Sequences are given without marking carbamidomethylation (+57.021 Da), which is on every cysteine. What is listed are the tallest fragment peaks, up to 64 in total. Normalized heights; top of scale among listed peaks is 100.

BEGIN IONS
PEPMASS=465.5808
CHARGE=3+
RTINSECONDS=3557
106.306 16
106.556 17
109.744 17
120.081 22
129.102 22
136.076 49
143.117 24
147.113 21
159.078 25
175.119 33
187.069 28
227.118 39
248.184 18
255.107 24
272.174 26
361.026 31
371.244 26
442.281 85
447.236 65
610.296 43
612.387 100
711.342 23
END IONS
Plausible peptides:
#1 DAVVSVITYSANR	0.90
Calculated monoisotopic mass: 1393.7201 Da
Error: +0.3 ppm
Backbone bonds with an ion: 5 of 12
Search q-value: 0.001
From protein: Serine protease (SP_2239, A0A0H2US63)
Species: Streptococcus pneumoniae
Precursor neutral mass: 1393.721 Da
Stretches of unproven order: D1-A2, V3-I7, S10-N12
Identified fragments: [(136.076, "immonium Y"), (159.078, "a2+"), (175.119, "y1+"), (187.069, "b2+"), (447.236, "y4+"), (610.296, "y5+"), (711.342, "y6+")]

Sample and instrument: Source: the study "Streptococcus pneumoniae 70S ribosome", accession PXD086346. The sample analysed here came from Streptococcus pneumoniae TIGR4. Recorded for this sample: strain: TIGR4; material: purified 70S ribosome; genotype: wild type; extract: in-gel trypsin digest, three gel slices. Peptides were generated by digestion with trypsin. MS instrument: Q Exactive HF.